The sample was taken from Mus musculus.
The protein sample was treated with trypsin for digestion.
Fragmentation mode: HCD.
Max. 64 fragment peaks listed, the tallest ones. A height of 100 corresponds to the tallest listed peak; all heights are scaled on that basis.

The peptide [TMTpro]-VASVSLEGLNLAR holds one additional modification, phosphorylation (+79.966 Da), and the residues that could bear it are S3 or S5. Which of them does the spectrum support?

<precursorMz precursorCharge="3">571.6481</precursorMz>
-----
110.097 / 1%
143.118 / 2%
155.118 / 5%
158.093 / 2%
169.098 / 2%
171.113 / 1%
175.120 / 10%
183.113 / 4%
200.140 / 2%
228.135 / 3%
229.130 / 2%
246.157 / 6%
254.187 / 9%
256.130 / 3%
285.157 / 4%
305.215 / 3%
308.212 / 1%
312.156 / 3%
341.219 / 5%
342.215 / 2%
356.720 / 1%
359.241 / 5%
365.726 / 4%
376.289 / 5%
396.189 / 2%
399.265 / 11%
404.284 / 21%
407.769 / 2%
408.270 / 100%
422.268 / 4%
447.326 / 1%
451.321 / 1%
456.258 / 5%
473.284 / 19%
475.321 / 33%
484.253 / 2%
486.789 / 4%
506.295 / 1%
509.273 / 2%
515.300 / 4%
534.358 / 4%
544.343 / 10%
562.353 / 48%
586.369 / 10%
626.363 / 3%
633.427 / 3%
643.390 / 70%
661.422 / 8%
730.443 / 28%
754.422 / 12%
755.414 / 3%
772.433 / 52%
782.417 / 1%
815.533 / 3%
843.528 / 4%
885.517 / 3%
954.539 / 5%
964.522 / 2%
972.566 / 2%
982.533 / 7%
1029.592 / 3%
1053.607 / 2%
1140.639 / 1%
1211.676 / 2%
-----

For b3 at 562.353 and b4 at 661.422, S5 gives a match and placement on S3 gives none. Site = S5; peptide = [TMTpro]-VASVS[Phospho]LEGLNLAR.

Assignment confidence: 99%
Assigned peaks: 143.118 internal GL-CO, 158.093 y1-NH3, 171.113 internal GL, 175.120 y1, 200.140 internal LN-CO, 228.135 internal LN, 229.130 y2-NH3, 246.157 y2, 285.157 internal GLN, 305.215 tag ion, 341.219 internal LNL, 342.215 y3-NH3, 359.241 y3, 376.289 a1, 404.284 b1, 447.326 a2, 456.258 y4-NH3, 473.284 y4, 475.321 b2, 534.358 a3, 544.343 b3-H2O, 562.353 b3, 586.369 y5, 626.363 y6-NH3, 633.427 a4, 643.390 y6, 661.422 b4, 730.443 b5-H3PO4, 754.422 y7-H2O, 755.414 y7-NH3, 772.433 y7, 843.528 b6-H3PO4, 885.517 y8, 954.539 y9-H3PO4, 972.566 b7-H3PO4, 1029.592 b8-H3PO4, 1053.607 y10-H3PO4, 1140.639 y11-H3PO4, 1211.676 y12-H3PO4